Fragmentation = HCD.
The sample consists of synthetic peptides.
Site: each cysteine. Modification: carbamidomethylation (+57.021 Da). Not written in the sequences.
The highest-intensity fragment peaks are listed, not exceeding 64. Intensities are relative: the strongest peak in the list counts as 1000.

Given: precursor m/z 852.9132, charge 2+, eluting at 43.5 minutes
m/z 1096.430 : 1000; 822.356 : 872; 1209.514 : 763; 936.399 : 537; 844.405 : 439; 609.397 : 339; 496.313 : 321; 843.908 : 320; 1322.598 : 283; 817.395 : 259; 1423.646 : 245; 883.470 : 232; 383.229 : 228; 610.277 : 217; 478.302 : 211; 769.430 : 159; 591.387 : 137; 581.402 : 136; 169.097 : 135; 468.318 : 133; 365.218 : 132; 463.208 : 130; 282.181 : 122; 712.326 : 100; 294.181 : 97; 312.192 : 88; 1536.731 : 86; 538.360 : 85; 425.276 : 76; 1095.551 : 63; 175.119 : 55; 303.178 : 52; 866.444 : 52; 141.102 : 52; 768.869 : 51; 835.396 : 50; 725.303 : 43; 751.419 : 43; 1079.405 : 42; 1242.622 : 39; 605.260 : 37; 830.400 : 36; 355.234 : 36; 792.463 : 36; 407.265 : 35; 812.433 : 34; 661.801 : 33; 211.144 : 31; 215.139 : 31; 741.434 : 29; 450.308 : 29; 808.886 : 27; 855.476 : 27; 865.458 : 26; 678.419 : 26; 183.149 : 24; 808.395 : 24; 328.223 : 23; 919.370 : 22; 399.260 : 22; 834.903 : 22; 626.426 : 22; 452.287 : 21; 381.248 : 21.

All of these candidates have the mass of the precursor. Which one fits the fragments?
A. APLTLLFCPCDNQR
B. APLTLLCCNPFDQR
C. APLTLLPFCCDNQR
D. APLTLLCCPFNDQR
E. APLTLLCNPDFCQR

E, sequence APLTLLCNPDFCQR.

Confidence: 99%
Peaks accounted for: 141.102 [a2], 169.097 [b2], 175.119 [y1], 183.149 [int PL-CO], 211.144 [int PL], 215.139 [int LT], 282.181 [b3], 294.181 [int PLT-H2O], 303.178 [y2], 312.192 [int PLT], 328.223 [int LTL], 355.234 [a4], 365.218 [b4-H2O], 383.229 [b4], 425.276 [int PLTL], 463.208 [y3], 468.318 [a5], 478.302 [b5-H2O], 496.313 [b5], 538.360 [int PLTLL], 581.402 [a6], 591.387 [b6-H2O], 605.260 [y9²⁺], 609.397 [b6], 610.277 [y4], 661.801 [y10²⁺], 712.326 [y11²⁺], 725.303 [y5], 741.434 [a7], 751.419 [b7-H2O], 768.869 [y12²⁺], 769.430 [b7], 808.395 [y13-H2O²⁺], 808.886 [y13-NH3²⁺], 817.395 [y13²⁺], 822.356 [y6], 843.908 [precursor-H2O²⁺], 844.405 [precursor-NH3²⁺], 855.476 [a8], 865.458 [b8-H2O], 866.444 [b8-NH3], 883.470 [b8], 919.370 [y7-NH3], 936.399 [y7], 1079.405 [y8-NH3], 1095.551 [b10], 1096.430 [y8], 1209.514 [y9], 1242.622 [b11], 1322.598 [y10], 1423.646 [y11], 1536.731 [y12]